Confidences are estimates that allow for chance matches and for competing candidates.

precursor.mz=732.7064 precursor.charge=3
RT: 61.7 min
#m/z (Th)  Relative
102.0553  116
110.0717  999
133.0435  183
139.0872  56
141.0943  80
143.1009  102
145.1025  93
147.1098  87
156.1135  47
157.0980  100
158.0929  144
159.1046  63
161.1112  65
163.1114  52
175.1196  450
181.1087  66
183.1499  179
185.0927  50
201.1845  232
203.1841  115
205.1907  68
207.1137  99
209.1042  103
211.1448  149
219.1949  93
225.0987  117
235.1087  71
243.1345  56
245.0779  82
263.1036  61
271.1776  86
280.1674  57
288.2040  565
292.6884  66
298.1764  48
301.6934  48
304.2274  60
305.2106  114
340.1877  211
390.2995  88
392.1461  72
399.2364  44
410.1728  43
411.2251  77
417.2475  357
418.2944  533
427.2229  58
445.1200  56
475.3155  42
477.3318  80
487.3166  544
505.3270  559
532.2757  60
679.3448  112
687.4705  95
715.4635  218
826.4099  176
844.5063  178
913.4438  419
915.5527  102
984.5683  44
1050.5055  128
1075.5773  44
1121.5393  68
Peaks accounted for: y1 +R at 175.1196, y2 +L at 288.2040, y3 +E at 417.2475, y4 +D at 532.2757, y5 +F at 679.3448, y6 +F at 826.4099, y7 +S at 913.4438, y8 +H at 1050.5055, y9 +A at 1121.5393, b1 +(itraq8)-L at 418.2944, b2 +S at 505.3270, b4 +PL at 715.4635, b5 +E at 844.5063, b6 +A at 915.5527, b7 +C(cam) at 1075.5773, y1-NH3 at 158.0929, y2-NH3 at 271.1776, y3-H2O at 399.2364, b2-H2O at 487.3166, a1 at 390.2995, a2 at 477.3318, a4 at 687.4705, internal SP-CO at 157.0980, internal AH-CO at 181.1087, internal PL-CO at 183.1499, internal SP at 185.0927, internal SF-CO at 207.1137, internal AH at 209.1042, internal PL at 211.1448, internal HS at 225.0987, internal SF at 235.1087, internal LE at 243.1345, internal DE at 245.0779, internal FD at 263.1036, internal SPL-H2O at 280.1674, internal SPL at 298.1764, internal PLE at 340.1877, internal FDE at 392.1461, internal FFD at 410.1728, internal PLEA at 411.2251, internal SPLE at 427.2229, imm E at 102.0553, imm H at 110.0717, imm C(cam) at 133.0435, intact tag at 305.2106
Top candidate: (itraq8)-LSPLEAC(cam)AHSFFDELR (confidence 0.99)
Molecular formula: C91[13C]7H150N25[15N]O29S
Calculated monoisotopic mass: 2195.0988 Da
Precursor error: -0.6 ppm
Matched intensity: 85%
Cleavages seen: 14 of 15
Source protein: Glycogen synthase kinase-3 alpha (Gsk3a, P18265)
Residues: 392-407
Stretches of unproven order: P3-L4

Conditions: The sample is from Rattus rattus. Conditions of this sample: material: INS-1E insulinoma cells; strain: INS-1E. The sample was digested using trypsin. MS/MS on LTQ Orbitrap Velos, fragmentation by HCD.